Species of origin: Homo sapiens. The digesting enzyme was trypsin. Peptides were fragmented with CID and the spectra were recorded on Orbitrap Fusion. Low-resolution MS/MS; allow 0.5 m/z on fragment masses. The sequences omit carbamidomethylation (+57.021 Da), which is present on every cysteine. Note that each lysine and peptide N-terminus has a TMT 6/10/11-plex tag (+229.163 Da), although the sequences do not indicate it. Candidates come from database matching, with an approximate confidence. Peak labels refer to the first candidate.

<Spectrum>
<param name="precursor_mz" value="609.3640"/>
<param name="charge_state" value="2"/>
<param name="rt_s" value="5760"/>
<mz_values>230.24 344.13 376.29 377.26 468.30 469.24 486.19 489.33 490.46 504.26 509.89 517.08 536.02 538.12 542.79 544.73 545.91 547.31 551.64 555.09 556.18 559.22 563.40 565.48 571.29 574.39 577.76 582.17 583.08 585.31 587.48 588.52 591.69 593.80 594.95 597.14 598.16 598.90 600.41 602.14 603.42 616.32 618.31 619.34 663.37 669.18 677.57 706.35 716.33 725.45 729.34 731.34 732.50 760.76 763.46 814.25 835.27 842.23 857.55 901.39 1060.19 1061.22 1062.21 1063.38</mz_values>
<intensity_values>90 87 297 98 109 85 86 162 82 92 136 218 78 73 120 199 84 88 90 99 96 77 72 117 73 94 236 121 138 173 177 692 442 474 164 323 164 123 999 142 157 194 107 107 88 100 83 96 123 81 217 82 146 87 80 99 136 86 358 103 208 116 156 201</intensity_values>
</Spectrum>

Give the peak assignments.
mz,ion
602.14,y4+
814.25,y6+ +LV
901.39,y7+ +S
517.08,b3+ +SSL
616.32,b4+ +V
729.34,b5+ +I
857.55,b6+ +Q
344.13,y2-NH3+
376.29,a2+
489.33,a3+ or y3+
600.41,precursor-H2O++

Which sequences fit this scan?
* SSLVIQWR [almost certain, 99%]